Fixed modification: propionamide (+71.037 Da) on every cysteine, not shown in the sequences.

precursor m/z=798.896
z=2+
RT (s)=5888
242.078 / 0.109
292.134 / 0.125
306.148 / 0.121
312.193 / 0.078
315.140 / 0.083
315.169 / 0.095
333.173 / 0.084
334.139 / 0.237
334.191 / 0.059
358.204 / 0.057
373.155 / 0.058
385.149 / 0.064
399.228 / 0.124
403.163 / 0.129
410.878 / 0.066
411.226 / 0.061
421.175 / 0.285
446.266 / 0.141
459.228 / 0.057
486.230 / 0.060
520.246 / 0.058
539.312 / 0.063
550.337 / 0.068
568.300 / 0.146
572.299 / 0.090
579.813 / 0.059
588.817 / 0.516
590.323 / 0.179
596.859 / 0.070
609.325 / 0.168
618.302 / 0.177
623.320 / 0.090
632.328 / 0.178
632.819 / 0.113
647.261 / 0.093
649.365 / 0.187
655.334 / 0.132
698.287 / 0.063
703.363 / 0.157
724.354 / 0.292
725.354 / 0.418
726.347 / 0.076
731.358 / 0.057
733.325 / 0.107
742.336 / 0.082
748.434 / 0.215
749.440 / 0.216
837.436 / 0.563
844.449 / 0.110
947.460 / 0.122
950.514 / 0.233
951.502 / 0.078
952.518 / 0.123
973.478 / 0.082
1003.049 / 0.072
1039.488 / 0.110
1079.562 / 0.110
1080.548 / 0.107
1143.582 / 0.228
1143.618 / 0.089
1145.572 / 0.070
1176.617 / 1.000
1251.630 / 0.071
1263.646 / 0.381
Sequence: (+42.01)-SGFSPELIDYLEGK (secure, 99%)
Monoisotopic mass: 1595.7719 Da; Share of listed intensity explained: 52%; Cleavages seen: 9 of 13; Neutral mass: 1595.777 Da; Residues whose order the peaks leave open: S1-F3, E12-K14
Peaks accounted for:
- y3, 333.173
- y4, 446.266
- y5, 609.325
- y6, 724.354
- y7, 837.436
- y8, 950.514
- y9, 1079.562
- y10, 1176.617
- y10^2, 588.817
- y11, 1263.646
- y11^2, 632.328
- b3, 334.139
- b4, 421.175
- b6, 647.261
- y3-H2O, 315.169
- y10-H2O^2, 579.813
- y11-H2O^2, 623.320
- b4-H2O, 403.163
- b7-H2O, 742.336
- a3, 306.148
- int. PELID, 568.300
- int. PELIDY, 731.358

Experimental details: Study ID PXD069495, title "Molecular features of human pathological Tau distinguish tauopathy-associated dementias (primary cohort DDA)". This one is from Homo sapiens. The sample: material: cerebral cortex; clinical group: chronic traumatic encephalopathy; extract: sarkosyl-insoluble fraction. The peptides come from proteins digested with trypsin. The data come from timsTOF Pro.